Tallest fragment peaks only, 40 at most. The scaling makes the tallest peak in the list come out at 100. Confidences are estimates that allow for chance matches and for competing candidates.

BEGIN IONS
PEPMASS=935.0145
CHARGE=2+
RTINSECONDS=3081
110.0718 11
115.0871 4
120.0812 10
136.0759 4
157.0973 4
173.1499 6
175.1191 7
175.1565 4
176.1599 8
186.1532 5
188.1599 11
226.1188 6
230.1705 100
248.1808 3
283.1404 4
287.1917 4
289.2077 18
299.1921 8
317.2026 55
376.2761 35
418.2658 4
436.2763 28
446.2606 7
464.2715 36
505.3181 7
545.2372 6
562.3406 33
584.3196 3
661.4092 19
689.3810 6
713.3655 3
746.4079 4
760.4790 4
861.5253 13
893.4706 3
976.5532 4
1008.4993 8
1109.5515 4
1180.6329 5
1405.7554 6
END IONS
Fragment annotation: 376.2761 -> y1; 505.3181 -> y2; 562.3406 -> y3; 661.4092 -> y4; 760.4790 -> y5; 861.5253 -> y6; 976.5532 -> y7; 1180.6329 -> y9; 1405.7554 -> y11; 317.2026 -> b1; 464.2715 -> b2; 689.3810 -> b4; 746.4079 -> b5; 893.4706 -> b6; 1008.4993 -> b7; 1109.5515 -> b8; 446.2606 -> b2-H2O; 289.2077 -> a1; 436.2763 -> a2; 157.0973 -> int. VG; 226.1188 -> int. PQ; 283.1404 -> int. PQG; 545.2372 -> int. PQGFD; 120.0812 -> F immonium; 230.1705 -> whole tag
Best match: [TMT6plex]-SFPQGFDTVVGEK[TMT6plex], probability 99%
Modifications: a TMT 6/10/11-plex tag on the N-terminus and a TMT 6/10/11-plex tag on K13 | Molecular formula: C80[13C]8H135N17[15N]2O25 | Calculated mass: 1868.0086 Da | Error: +3.1 ppm | Bond coverage: 11 of 12 | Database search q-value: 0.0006 | Source protein: ATP-binding cassette sub-family B member 10, mitochondrial (Abcb10, Q9JI39) | Measured neutral mass: 1868.014 Da | Order taken from the database: P3-Q4

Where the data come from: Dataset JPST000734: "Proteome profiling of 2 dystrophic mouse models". Organism(s): Mus musculus. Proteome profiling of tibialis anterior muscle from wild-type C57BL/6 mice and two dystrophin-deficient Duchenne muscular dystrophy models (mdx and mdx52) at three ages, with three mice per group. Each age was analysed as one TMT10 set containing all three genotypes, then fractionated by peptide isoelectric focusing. Sample details: strain: C57BL/6 background; material: tibialis anterior muscle; health: mixed: healthy and Duchenne muscular dystrophy models; time: 16 weeks of age; multiplexed genotypes: wild type, mdx, mdx52 (3 mice each); fraction: IEF fraction 45. Proteins were digested with trypsin. MS/MS on Q Exactive, fragmentation by HCD.